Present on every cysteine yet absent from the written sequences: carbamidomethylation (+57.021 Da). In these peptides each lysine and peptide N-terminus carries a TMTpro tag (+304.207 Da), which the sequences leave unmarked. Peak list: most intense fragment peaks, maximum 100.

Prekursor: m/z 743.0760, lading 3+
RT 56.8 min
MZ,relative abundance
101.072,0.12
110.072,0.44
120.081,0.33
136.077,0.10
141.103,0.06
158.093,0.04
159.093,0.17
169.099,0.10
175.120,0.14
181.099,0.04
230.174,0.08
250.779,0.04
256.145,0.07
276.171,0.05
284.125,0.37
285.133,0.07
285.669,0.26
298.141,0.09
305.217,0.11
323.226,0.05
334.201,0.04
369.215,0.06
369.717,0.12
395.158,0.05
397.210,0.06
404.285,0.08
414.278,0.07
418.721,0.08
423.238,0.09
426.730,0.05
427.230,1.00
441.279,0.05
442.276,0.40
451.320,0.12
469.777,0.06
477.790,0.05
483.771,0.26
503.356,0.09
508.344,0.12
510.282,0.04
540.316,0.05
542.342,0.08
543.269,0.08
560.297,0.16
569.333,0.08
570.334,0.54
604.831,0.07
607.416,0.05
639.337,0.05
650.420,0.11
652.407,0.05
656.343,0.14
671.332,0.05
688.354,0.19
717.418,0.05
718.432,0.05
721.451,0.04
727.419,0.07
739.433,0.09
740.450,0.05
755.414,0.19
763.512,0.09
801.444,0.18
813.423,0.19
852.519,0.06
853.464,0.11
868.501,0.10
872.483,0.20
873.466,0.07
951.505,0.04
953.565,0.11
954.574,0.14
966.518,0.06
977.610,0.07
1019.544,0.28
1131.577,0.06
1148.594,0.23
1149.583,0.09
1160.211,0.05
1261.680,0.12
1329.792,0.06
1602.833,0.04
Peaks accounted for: 175.120 [y1+], 276.171 [y2+], 423.238 [y3+], 560.297 [y4+], 688.354 [y5+], 801.444 [y6+], 872.483 [y7+], 1019.544 [y8+], 510.282 [y8++], 1148.594 [y9+], 1261.680 [y10+], 442.276 [b1+], 570.334 [b2+], 285.669 [b2++], 334.201 [b3++], 369.717 [b4++], 853.464 [b5+], 427.230 [b5++], 966.518 [b6+], 483.771 [b6++], 540.316 [b7++], 604.831 [b8++], 158.093 [y1-NH3+], 543.269 [y4-NH3+], 671.332 [y5-NH3+], 1131.577 [y9-NH3+], 418.721 [b5-NH3++], 414.278 [a1+], 542.342 [a2+], 141.103 [internal PA-CO], 169.099 [internal PA], 284.125 [internal PAD], 397.210 [internal PADL], 639.337 [internal PADLLE], 101.072 [imm(Q)], 110.072 [imm(H)], 120.081 [imm(F)], 305.217 [tag ion]
Assignment: HQPADLLEFALQHFTR [almost certain, 99%]
Modifications: only the fixed ones | Elemental formula: C96[13C]7H156N26[15N]2O27 | Theoretical neutral mass: 2226.1870 Da | Error: +8.6 ppm | Share of listed intensity explained: 66% | Backbone bonds with an ion: 15 of 15 | Neutral mass: 2226.206 Da | Residues whose order the peaks leave open: none
Probable co-eluting peptide: VVFIVDLWHPNVAGAER (3+), giving 503.356 [b2+], 650.420 [b3+], 763.512 [b4+], 813.423 [y8+], 977.610 [b6+]

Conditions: Sample organism: Mus musculus. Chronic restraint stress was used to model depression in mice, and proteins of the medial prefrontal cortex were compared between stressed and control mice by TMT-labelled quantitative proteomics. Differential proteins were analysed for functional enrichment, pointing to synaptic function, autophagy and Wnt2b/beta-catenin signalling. Sample details: material: medial prefrontal cortex. Digest: trypsin. MS instrument: Orbitrap Fusion Lumos.